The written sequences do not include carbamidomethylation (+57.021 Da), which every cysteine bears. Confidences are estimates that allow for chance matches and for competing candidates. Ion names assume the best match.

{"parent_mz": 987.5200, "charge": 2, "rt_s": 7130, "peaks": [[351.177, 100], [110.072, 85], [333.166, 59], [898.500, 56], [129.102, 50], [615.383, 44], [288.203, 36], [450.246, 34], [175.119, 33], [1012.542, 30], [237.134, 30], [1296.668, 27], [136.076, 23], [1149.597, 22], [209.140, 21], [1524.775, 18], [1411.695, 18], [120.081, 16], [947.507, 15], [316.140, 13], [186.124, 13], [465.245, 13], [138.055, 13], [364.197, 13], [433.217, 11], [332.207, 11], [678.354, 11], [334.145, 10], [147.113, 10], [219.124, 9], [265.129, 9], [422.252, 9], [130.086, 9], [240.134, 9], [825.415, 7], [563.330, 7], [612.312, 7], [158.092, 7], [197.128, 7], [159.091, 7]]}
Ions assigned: 175.119: y1; 288.203: y2; 615.383: y5; 898.500: y8; 1012.542: y9; 1149.597: y10; 1296.668: y11; 1411.695: y12; 1524.775: y13; 351.177: b3; 450.246: b4; 563.330: b5; 678.354: b6; 158.092: y1-NH3; 333.166: b3-H2O; 433.217: b4-NH3; 186.124: a2; 422.252: a4; 209.140: internal VH-CO; 237.134: internal VH; 465.245: internal HVID; 110.072: immonium H; 120.081: immonium F
Candidate sequences:
#1 NVHVIDFHNPADVVEIR (very likely)
PTMs: none
Chemical formula: C88H136N26O26
Theoretical neutral mass: 1973.0119 Da
Explained intensity: 76%
Bond coverage: 10 of 16
Order not shown by the fragments: N1-H3, P10-D12, V13-E15

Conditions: Sample from Homo sapiens. MS/MS fragmentation: HCD.